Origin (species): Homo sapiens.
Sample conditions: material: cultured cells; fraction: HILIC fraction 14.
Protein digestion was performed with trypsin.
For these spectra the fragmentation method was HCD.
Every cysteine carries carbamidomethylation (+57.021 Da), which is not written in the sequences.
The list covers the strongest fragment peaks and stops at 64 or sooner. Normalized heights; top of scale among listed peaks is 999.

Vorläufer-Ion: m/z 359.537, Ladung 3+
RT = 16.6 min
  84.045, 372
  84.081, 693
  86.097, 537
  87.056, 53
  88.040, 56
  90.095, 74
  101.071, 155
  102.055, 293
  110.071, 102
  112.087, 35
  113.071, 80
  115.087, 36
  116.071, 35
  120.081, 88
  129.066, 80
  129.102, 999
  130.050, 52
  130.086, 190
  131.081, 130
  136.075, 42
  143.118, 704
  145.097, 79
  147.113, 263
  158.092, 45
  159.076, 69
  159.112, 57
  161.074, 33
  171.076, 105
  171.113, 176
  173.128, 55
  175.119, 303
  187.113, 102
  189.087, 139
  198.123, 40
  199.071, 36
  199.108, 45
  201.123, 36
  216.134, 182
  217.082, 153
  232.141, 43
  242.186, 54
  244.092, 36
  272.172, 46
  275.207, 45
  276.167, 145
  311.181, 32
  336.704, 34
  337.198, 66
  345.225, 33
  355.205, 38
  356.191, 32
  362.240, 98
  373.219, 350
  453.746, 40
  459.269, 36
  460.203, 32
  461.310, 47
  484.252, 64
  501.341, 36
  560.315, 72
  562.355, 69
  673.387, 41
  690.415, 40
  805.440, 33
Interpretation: AVTDQTVSKK (confidence 99%)
Elemental formula: C45H81N13O17; Explained intensity: 50%; Bond coverage: 8 of 9; Species: Homo sapiens; Observed mass: 1075.589 Da
Interpreted peaks:
| m/z | ion |
|---|---|
| 147.113 | y(1) +K |
| 275.207 | y(2) +K |
| 362.240 | y(3) +S |
| 461.310 | y(4) +V |
| 562.355 | y(5) +T |
| 690.415 | y(6) +Q |
| 805.440 | y(7) +D |
| 453.746 | y(8)++ +T |
| 171.113 | b(2) +AV |
| 129.102 | y(1)-H2O |
| 130.086 | y(1)-NH3 |
| 673.387 | y(6)-NH3 |
| 336.704 | y(6)-H2O++ |
| 337.198 | y(6)-NH3++ |
| 143.118 | a(2) |
| 84.045 | imm. Q-NH3 |
| 84.081 | imm. K-NH3 |
| 88.040 | imm. D |
| 101.071 | imm. Q |